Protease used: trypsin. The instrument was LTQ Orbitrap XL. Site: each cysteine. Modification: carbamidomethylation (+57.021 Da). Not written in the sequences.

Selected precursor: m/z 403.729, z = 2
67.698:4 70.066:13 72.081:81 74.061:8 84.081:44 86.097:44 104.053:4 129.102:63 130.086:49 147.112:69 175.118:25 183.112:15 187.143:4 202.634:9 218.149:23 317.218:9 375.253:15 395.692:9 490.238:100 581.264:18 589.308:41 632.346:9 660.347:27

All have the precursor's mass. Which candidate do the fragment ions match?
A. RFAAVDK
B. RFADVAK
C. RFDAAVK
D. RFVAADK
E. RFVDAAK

RFADVAK (B).

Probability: 85%
Interpreted peaks: {"b4": 490.238, "immonium V": 72.081, "y1": 147.112, "y1-H2O": 129.102, "y1-NH3": 130.086, "immonium K-NH3": 84.081, "b5": 589.308, "b6": 660.347, "y2": 218.149, "y6-H2O": 632.346, "y3": 317.218}